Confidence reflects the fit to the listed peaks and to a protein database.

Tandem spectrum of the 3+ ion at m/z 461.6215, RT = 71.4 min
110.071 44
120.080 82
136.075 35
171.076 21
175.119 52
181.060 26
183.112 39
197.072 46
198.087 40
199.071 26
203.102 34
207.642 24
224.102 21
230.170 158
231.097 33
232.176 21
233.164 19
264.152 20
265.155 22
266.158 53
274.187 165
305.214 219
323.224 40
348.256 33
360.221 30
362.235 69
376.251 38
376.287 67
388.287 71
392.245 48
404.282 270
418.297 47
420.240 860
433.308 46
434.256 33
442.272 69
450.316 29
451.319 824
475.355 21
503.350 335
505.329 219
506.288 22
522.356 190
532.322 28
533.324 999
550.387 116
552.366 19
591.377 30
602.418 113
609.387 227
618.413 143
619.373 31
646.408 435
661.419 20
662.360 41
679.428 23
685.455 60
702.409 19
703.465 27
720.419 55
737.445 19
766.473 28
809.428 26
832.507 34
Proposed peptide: (+304.21)-DLLQSAK(+304.21)
Chance of being right: 0.99
Mods: a TMTpro tag on the N-terminus and a TMTpro tag on K7
Molecular formula: C49[13C]14H109N11[15N]4O18
Theoretical neutral mass: 1381.8426 Da
Precursor mass error: +0.0 ppm
Intensity explained: 62%
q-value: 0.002
Source protein: Amino acid transporter heavy chain SLC3A2 (Slc3a2, P10852)
Peak labels: y1 451.319 | y2 522.356 | y3 609.387 | y4 737.445 | b1 420.240 | b2 533.324 | b3 646.408 | y1-H2O 433.308 | y3-H2O 591.377 | y4-NH3 720.419 | y4-H2O++ 360.221 | a1 392.245 | a2 505.329 | a3 618.413 | intact tag 305.214

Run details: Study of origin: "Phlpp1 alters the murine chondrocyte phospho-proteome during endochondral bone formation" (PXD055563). Sample organism: Mus musculus. Conditions of this sample: material: chondrocytes; extract: total protein (unenriched); fraction: 10. Digestion enzyme: trypsin. Analysis was carried out on Orbitrap Fusion Lumos.